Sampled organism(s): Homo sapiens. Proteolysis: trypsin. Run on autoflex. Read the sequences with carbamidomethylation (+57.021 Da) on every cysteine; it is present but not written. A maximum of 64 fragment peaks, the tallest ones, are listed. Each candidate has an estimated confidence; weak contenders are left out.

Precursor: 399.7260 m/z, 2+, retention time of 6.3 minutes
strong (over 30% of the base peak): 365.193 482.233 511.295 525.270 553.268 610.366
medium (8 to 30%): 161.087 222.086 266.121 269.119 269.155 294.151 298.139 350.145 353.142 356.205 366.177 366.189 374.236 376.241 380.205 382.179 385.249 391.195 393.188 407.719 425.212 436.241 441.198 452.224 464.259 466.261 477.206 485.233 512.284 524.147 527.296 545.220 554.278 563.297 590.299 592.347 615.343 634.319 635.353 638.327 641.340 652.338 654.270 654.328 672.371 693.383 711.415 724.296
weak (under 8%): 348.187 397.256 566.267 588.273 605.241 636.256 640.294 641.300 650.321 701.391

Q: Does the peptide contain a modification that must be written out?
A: Modifications to report: none.

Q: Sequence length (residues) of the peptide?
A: 8 residues in total.

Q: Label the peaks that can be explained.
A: y5 = 511.30 | y6 = 610.37 | b6 = 553.27 | int VHGA = 365.19 | b5 = 482.23 | int HGA = 266.12 | y4 = 374.24 | y7 = 711.42 | b4 = 425.21 | b7 = 652.34 | b7-H2O = 634.32 | y7++ = 356.21

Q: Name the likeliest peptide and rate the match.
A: STVHGAVK (firm, 99%)

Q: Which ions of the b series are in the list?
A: b4, b5, b6 and b7.

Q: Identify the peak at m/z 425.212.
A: m/z 425.212 is identified as b4, representing the first 4 residues (STVH), charge 1+.

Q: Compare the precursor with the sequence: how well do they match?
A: Error in ppm: -2.6 (calculated m/z 399.7271).

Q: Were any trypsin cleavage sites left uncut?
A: The peptide contains none.